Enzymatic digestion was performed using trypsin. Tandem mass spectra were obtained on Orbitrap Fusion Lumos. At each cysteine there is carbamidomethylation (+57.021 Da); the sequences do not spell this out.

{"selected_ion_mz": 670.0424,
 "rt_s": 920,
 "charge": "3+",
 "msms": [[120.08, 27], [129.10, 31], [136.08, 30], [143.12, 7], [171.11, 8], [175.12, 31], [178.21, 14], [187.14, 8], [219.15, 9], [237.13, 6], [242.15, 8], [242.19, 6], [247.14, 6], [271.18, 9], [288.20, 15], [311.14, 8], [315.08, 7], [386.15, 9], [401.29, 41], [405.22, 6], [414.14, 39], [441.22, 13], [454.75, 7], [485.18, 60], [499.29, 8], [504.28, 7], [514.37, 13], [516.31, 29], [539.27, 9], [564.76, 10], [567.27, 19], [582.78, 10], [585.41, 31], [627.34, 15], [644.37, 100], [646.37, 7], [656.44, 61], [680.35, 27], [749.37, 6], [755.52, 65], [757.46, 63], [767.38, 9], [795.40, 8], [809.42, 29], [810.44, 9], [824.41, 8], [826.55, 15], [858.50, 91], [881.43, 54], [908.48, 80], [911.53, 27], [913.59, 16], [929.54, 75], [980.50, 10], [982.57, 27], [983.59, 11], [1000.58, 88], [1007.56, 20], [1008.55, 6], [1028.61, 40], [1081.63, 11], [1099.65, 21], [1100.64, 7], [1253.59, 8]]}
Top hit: HVVCALSGGVDSAVAALLLR 0.90
PTMs: only the fixed ones
Formula: C87H150N26O26S
Error: +5.9 ppm
Explained intensity: 39%
Backbone bonds with an ion: 16 of 19
Observed mass: 2007.105 Da
Order taken from the database: H1-V2, V3-A5
Fragment assignments: y1 = 175.12; y2 = 288.20; y3 = 401.29; y4 = 514.37; y5 = 585.41; y6 = 656.44; y7 = 755.52; y8 = 826.55; y9 = 913.59; y10 = 1028.61; b2 = 237.13; b5 = 567.27; b6 = 680.35; b7 = 767.38; b8 = 824.41; b9 = 881.43; b9^2 = 441.22; b10 = 980.50; b13 = 1253.59; y2-NH3 = 271.18; b7-H2O = 749.37; b11-H2O^2 = 539.27; b12-H2O^2 = 582.78; b17-H2O^2 = 795.40; b19-H2O^2 = 908.48; AVA internal = 242.15